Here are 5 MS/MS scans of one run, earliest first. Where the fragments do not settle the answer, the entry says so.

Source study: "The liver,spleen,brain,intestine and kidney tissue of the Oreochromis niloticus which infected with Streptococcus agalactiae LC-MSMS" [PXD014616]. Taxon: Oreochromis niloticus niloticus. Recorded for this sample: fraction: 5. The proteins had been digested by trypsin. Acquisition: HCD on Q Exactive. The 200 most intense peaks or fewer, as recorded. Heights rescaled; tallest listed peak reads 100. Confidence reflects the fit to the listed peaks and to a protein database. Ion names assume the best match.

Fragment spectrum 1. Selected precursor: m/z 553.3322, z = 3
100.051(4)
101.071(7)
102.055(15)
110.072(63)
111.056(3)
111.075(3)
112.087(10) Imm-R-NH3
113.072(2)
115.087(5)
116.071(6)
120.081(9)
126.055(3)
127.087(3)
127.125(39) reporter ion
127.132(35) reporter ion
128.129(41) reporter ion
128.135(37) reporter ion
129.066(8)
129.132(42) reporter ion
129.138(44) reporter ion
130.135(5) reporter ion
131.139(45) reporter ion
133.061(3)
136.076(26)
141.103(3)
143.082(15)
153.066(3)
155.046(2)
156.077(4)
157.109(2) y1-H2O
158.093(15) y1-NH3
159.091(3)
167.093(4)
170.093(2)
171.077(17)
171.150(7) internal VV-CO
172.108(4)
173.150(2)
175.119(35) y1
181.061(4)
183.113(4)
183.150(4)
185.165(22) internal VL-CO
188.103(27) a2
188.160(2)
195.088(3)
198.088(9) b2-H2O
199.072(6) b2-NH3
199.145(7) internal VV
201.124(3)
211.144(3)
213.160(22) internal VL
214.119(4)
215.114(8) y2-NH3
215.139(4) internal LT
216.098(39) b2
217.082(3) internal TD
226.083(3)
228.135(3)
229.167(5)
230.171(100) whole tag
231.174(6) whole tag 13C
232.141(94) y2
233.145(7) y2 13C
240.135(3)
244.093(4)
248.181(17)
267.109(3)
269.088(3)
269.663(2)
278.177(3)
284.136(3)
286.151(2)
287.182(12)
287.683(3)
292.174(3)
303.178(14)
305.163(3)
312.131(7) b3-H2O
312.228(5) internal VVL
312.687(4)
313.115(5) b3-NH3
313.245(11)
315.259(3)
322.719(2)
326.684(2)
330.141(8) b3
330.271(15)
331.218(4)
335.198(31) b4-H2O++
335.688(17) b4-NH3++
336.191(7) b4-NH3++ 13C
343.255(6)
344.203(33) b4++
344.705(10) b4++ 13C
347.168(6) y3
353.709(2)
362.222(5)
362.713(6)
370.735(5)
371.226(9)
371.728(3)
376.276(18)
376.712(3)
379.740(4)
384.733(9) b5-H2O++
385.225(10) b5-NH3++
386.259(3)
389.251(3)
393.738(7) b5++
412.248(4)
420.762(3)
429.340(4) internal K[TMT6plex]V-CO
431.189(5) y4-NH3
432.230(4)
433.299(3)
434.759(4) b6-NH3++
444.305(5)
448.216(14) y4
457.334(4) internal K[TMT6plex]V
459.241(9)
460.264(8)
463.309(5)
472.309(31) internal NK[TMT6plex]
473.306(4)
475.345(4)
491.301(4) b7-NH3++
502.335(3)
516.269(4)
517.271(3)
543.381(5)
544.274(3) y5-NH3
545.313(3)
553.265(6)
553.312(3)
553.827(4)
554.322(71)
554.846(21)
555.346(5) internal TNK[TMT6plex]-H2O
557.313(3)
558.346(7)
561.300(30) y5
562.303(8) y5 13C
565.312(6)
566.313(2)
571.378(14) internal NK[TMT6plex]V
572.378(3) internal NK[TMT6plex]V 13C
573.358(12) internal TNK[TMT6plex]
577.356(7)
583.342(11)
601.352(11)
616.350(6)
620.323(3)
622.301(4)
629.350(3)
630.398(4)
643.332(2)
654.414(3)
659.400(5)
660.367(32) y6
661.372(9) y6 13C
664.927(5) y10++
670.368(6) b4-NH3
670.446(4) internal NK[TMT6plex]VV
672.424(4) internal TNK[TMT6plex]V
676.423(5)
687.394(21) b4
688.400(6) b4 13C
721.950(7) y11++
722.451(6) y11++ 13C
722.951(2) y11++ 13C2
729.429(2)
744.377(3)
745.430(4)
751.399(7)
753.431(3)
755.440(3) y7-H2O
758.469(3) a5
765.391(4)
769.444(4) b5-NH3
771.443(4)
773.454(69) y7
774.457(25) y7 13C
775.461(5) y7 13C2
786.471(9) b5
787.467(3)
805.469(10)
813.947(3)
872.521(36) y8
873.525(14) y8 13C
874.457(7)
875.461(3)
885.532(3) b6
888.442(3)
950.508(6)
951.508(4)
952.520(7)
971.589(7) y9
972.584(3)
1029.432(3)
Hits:
1. NTNK[TMT6plex]VVLVLTDGR: confident

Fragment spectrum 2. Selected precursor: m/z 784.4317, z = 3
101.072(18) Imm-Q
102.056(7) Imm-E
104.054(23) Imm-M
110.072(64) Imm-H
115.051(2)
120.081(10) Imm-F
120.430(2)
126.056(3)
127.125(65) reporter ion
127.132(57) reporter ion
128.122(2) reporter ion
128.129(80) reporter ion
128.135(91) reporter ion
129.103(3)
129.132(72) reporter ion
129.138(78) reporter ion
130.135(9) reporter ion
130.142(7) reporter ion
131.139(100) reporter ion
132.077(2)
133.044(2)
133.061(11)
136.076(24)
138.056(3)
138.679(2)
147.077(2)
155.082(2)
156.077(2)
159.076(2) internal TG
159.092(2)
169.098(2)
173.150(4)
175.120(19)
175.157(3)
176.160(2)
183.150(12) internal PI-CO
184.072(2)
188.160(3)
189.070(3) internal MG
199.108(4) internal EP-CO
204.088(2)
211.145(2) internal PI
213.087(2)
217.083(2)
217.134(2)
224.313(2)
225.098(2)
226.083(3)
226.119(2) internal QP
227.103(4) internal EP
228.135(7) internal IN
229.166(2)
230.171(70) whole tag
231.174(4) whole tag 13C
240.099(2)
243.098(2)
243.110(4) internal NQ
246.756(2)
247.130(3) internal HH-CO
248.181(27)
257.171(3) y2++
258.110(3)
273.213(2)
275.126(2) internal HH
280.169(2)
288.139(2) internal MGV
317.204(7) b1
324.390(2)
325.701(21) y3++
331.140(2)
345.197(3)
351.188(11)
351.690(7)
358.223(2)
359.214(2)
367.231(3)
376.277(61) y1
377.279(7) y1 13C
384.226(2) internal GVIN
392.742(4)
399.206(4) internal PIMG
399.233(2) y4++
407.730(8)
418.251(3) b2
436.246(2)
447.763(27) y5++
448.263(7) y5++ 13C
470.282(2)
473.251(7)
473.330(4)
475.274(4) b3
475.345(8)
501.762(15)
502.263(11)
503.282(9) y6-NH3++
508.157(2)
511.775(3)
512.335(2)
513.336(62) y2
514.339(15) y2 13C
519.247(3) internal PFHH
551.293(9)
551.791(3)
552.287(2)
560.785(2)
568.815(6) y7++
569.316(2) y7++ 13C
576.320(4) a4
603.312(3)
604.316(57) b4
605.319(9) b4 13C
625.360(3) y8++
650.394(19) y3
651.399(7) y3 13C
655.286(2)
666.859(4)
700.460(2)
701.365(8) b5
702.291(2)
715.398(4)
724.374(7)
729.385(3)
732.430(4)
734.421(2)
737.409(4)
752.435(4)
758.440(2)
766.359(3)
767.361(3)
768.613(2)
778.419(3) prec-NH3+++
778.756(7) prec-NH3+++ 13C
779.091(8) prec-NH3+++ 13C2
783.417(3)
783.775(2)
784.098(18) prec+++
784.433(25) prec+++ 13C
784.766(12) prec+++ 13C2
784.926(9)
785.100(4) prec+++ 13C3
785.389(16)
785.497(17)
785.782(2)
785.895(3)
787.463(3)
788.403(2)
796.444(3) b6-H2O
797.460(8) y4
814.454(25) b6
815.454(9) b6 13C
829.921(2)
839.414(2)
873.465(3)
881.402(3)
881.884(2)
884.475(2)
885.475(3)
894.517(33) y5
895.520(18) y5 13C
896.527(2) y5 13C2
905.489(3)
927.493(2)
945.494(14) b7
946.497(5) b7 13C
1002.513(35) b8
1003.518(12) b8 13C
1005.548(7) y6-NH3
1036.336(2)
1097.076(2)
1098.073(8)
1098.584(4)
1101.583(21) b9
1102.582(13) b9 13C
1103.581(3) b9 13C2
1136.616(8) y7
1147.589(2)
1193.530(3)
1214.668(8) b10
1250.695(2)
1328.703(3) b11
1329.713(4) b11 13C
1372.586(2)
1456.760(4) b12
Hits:
1. [TMT6plex]-STGEPIMGVINQPFHHK[TMT6plex] with an M+1 precursor: confident

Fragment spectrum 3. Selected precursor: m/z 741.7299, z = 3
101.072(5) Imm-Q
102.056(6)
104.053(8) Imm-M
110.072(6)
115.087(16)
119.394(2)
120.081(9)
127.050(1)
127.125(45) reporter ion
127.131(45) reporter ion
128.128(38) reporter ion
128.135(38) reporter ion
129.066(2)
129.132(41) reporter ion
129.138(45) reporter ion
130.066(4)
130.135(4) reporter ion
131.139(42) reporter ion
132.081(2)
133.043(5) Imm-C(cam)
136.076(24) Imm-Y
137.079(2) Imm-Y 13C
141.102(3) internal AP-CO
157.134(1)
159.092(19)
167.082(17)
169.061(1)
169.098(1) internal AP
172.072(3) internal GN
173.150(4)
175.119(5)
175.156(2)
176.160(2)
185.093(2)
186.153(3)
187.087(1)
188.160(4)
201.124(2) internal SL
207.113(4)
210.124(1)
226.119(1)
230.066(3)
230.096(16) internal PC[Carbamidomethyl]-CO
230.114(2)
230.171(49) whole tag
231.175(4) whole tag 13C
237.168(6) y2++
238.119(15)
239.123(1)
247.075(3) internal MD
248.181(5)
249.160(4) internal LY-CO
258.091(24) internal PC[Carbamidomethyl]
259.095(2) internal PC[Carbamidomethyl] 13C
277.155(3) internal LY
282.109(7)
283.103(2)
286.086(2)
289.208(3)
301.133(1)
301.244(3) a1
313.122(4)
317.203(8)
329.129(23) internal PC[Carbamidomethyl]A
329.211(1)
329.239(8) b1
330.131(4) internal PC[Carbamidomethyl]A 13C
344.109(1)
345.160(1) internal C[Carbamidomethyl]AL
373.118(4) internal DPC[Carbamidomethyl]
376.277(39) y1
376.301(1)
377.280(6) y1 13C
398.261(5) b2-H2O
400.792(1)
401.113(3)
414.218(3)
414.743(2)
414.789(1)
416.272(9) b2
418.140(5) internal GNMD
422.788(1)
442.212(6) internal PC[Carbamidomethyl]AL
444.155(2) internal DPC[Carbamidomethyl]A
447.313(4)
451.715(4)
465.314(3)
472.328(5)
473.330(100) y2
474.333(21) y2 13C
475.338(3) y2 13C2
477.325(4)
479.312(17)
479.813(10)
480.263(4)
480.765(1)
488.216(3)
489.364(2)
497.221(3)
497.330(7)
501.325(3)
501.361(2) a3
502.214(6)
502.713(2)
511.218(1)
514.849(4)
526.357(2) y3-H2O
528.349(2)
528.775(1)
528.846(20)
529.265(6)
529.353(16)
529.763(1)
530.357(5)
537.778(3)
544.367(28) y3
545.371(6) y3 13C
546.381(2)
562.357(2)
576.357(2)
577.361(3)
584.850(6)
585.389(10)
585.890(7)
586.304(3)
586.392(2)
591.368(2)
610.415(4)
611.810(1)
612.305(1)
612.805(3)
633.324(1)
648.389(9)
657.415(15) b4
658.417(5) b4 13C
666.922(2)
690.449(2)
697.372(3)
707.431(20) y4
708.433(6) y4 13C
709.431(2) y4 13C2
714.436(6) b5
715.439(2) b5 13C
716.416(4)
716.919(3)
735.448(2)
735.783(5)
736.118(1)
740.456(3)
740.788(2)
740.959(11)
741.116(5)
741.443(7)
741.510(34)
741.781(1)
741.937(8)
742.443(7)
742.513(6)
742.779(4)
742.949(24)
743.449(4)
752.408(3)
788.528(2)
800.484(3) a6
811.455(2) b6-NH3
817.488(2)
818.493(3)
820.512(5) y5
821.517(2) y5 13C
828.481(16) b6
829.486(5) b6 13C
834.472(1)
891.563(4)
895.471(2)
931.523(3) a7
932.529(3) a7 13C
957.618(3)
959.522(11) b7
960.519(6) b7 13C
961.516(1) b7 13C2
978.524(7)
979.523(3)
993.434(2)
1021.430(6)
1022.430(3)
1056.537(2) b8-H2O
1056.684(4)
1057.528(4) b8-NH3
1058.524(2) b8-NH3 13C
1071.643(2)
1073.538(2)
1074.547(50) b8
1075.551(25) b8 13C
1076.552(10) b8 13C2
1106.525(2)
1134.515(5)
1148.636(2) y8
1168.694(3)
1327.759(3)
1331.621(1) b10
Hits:
1. [TMT6plex]-VSLQGNMDPC[Carbamidomethyl]ALYAPK[TMT6plex] with an M+1 precursor: confident

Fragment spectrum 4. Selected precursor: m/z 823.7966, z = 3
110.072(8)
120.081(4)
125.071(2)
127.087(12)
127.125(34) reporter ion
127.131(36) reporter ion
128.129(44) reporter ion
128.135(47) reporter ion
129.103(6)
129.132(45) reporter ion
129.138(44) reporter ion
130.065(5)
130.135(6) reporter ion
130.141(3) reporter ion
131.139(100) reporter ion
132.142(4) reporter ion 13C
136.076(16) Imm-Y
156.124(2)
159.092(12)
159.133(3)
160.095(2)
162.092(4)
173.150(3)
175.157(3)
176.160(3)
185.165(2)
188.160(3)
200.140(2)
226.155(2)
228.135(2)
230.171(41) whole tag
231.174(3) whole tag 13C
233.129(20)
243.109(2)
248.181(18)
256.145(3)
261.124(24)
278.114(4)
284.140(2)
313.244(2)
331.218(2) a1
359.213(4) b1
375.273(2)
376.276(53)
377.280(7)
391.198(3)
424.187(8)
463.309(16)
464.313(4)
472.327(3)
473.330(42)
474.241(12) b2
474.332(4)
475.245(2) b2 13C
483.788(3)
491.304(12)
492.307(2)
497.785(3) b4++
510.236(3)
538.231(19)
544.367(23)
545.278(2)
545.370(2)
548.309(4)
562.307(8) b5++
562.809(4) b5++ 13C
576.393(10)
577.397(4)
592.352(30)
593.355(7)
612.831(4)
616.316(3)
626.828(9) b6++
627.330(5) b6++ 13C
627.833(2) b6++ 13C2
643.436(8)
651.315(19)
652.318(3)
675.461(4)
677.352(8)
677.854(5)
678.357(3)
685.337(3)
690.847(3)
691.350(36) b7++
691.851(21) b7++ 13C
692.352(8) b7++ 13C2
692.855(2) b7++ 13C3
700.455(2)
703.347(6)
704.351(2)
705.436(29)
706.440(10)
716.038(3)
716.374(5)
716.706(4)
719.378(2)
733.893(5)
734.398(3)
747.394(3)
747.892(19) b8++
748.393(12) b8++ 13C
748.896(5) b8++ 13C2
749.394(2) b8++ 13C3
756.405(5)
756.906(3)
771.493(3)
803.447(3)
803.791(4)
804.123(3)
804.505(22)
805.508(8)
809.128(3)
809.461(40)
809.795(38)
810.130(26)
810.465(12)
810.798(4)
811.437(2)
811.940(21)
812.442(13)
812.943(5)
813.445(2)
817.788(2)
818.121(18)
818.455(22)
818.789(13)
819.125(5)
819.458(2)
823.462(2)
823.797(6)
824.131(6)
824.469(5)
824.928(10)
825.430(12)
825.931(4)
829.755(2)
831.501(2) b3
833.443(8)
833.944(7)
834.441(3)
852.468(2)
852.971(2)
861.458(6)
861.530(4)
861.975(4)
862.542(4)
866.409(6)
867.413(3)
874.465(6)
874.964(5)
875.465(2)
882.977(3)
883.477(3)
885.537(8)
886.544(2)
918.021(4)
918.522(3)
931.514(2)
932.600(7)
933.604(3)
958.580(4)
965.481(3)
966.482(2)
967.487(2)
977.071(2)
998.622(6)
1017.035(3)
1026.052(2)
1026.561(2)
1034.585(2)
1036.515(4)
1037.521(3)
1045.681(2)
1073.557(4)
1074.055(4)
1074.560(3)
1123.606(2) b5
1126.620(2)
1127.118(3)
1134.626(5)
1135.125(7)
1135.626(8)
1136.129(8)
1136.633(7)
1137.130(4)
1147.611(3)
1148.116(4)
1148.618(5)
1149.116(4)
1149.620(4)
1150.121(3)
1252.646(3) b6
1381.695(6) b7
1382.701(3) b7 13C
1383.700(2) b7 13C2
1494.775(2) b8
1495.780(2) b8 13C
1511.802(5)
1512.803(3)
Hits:
1. [TMT6plex]-EDK[TMT6plex]YEEEIK[TMT6plex]VLNDR with an M+2 precursor: doubtful

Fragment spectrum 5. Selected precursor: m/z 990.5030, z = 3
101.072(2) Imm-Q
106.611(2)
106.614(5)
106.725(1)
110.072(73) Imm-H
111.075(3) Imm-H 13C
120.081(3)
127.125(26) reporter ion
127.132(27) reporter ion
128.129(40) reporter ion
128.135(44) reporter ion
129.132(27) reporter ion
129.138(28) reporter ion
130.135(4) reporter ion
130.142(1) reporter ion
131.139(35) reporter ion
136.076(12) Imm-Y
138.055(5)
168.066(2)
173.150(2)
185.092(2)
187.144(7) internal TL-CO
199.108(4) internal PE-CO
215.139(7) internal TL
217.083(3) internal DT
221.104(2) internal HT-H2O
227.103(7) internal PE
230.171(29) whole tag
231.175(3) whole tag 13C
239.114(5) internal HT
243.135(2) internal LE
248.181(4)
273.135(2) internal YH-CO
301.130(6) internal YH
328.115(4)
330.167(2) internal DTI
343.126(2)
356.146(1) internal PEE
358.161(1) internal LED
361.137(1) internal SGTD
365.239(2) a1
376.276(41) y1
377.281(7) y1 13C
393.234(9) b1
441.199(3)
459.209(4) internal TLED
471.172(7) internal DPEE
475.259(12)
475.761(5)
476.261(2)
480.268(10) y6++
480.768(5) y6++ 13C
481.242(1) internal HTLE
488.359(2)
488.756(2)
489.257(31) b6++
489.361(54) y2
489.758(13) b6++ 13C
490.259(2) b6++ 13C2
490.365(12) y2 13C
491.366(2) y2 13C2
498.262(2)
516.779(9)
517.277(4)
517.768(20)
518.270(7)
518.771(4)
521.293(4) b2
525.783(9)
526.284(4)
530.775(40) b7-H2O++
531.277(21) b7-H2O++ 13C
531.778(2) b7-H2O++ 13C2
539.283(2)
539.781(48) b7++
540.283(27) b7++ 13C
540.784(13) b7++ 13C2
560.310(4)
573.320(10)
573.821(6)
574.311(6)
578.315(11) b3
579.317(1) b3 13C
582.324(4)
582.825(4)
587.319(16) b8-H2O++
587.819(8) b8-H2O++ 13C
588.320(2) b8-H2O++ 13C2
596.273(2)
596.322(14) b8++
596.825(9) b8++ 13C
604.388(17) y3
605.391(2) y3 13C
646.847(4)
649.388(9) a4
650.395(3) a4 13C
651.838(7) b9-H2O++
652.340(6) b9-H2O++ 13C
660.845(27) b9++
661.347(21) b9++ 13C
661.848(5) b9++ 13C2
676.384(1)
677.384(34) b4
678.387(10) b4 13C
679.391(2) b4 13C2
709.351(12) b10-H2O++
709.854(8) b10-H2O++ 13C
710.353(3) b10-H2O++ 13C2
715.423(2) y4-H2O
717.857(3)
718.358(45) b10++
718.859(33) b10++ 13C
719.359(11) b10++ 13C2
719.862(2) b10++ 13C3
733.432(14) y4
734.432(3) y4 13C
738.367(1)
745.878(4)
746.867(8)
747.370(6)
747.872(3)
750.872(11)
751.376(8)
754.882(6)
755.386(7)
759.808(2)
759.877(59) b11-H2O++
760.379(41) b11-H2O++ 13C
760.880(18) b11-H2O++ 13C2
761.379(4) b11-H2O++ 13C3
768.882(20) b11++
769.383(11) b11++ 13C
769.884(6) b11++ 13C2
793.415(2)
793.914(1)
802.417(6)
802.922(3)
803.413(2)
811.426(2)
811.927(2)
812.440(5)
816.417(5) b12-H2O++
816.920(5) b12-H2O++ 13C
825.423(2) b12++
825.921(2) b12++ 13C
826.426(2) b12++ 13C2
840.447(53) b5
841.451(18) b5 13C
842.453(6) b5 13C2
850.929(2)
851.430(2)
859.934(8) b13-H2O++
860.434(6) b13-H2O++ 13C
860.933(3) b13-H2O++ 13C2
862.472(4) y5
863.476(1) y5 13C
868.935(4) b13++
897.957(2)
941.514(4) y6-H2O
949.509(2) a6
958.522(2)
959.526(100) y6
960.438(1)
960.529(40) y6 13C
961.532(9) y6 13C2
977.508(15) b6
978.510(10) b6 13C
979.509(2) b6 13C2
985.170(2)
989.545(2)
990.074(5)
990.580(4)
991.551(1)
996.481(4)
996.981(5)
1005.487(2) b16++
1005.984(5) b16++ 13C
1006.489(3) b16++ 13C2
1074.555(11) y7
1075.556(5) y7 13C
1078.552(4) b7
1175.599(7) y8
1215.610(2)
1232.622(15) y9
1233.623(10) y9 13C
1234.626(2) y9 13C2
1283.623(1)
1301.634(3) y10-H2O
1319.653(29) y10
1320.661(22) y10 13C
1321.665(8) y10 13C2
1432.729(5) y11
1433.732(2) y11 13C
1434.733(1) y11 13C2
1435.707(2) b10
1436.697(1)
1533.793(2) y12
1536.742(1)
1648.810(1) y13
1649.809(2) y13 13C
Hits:
1. [TMT6plex]-YQGVYHTLEDTISGTDPEEDLK[TMT6plex] with an M+1 precursor: confident